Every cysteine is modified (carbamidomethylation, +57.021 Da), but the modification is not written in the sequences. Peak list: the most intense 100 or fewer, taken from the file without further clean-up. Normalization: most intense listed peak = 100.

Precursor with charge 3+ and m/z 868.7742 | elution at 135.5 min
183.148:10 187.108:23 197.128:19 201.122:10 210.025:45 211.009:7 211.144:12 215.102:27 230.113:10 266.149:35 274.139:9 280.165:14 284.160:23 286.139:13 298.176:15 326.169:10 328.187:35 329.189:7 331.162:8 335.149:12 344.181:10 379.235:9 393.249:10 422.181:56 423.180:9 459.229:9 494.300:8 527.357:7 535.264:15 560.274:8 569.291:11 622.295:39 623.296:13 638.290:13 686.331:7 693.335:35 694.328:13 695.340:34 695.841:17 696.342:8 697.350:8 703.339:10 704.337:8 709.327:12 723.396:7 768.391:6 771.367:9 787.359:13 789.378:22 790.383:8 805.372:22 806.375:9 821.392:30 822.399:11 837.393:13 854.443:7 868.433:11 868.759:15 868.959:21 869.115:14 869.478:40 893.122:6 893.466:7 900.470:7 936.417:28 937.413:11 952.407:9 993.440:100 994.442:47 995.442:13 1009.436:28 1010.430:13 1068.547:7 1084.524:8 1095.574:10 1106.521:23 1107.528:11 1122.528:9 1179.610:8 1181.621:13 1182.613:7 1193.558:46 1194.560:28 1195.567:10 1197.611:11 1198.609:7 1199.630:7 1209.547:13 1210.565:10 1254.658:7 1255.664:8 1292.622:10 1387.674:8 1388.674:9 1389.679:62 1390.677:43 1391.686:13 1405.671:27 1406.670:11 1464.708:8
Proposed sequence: DVLMTQTP(+15.99)LSLPVSLGDQASISCR (0.65) or DVLM(+15.99)TQTPLSLPVSLGDQASISCR (0.20) or DVLMTQTPLSLP(+15.99)VSLGDQASISCR (0.10)
Ions assigned (best match):
183.148  internal LP-CO
187.108  a2
197.128  internal PV
201.122  internal LS
211.144  internal LP
215.102  b2
230.113  internal TQ
266.149  internal PVS-H2O
280.165  internal SLP-H2O
284.160  internal PVS
286.139  internal LGD
298.176  internal SLP
328.187  b3
329.189  b3 M+1
331.162  internal TQT
335.149  y2
422.181  y3
423.180  y3 M+1
459.229  b4
535.264  y4
560.274  b5
569.291  internal PVSLGD
622.295  y5
623.296  y5 M+1
686.331  y13-H2O^2+
693.335  y6
695.340  y13^2+
695.841  y13^2+ M+1
696.342  y13^2+ M+2
771.367  b7-H2O
789.378  b7
790.383  b7 M+1
821.392  y7
822.399  y7 M+1
936.417  y8
937.413  y8 M+1
993.440  y9
994.442  y9 M+1
995.442  y9 M+2
1084.524  b10-H2O
1106.521  y10
1107.528  y10 M+1
1193.558  y11
1194.560  y11 M+1
1195.567  y11 M+2
1197.611  b11-H2O
1198.609  b11-H2O M+1
1292.622  y12
1389.679  y13
1390.677  y13 M+1
1391.686  y13 M+2

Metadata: The study's record names Homo sapiens and Mus musculus. enzyme=trypsin. MS instrument: Q Exactive.